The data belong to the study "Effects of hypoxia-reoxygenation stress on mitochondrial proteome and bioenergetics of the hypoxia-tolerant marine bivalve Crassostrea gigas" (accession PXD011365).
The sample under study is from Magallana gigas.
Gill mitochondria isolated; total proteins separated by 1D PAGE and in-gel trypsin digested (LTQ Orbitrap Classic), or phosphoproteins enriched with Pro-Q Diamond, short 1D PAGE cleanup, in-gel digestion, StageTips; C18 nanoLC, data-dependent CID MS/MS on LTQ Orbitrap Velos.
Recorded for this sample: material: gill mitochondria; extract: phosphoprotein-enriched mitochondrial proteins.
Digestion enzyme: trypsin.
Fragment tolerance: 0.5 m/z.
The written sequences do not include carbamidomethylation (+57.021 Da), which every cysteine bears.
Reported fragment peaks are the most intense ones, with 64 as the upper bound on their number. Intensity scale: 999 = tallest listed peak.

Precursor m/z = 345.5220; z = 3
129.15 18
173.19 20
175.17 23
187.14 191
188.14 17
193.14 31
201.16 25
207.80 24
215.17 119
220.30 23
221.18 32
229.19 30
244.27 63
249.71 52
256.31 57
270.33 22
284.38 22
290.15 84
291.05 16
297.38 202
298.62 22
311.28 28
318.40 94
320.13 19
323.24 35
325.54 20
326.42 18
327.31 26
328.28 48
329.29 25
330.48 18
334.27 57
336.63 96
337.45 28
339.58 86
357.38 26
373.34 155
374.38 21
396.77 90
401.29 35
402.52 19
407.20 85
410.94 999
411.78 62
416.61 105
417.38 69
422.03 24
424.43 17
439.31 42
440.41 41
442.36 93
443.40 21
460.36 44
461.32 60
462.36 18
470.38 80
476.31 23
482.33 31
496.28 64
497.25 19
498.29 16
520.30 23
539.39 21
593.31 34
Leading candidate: DVKVPGYEK
Estimated confidence: almost certain
Modified residues: none
Molecular formula: C47H75N11O15
Monoisotopic mass: 1033.5444 Da
Error: -0.2 ppm
Intensity explained: 47%
Measured neutral mass: 1033.544 Da
Stretches of unproven order: D1-V2, K3-V4, Y7-K9
Peak labels: 439.31: y3, 496.28: y4, 593.31: y5, 297.38: y5++, 410.94: y7++, 215.17: b2, 442.36: b4, 539.39: b5, 187.14: a2, 339.58: prec-H2O+++, 443.40: b4 iso1, 497.25: y4 iso1